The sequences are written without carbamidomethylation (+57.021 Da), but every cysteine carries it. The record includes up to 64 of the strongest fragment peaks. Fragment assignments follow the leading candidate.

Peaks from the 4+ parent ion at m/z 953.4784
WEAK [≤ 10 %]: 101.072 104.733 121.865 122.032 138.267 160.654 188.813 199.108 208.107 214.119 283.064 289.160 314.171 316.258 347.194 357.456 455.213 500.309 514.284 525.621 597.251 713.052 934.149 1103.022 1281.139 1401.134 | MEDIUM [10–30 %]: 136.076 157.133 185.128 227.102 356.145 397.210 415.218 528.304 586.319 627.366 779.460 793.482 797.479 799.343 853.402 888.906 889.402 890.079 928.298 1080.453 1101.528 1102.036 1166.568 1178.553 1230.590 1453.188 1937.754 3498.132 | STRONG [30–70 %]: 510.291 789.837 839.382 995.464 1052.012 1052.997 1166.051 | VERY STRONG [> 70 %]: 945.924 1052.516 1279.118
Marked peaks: 101.07 Imm-Q; 157.13 a2; 185.13 b2; 199.11 int PE-CO; 214.12 int VN; 227.10 int PE; 289.16 y2; 314.17 b3; 356.15 int PEE; 397.21 b4-H2O; 415.22 b4; 455.21 int PEEV; 500.31 a5; 510.29 b5-H2O; 528.30 b5; 627.37 b6; 779.46 b8-H2O; 789.84 y13++; 797.48 b8; 839.38 y14++; 888.91 y15++; 889.40 y15++ 13C; 945.92 y16++; 995.46 y17++; 1052.01 y18++; 1052.52 y18++ 13C; 1101.53 y19++; 1102.04 y19++ 13C; 1166.05 y20++; 1166.57 y31+++; 1230.59 y21++; 1279.12 y22++
Potential peptides:
1. AIETLVGLLTDQPEEVLVNVVGALGECCQERENR - 99%
Modified residues: only the fixed ones | Chemical formula: C160H268N46O57S2 | Monoisotopic mass: 3809.8928 Da | Matched intensity: 73% | Bonds covered: 17 of 33 | Species: Homo sapiens | Measured neutral mass: 3809.884 Da | Stretches of unproven order: A1-I2, G7-L8, L9-Q12, G22-E32, N33-R34

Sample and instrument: Organism(s): Homo sapiens. The sample: material: ejaculated spermatozoa. For digestion, trypsin was used. Fragmentation used: HCD.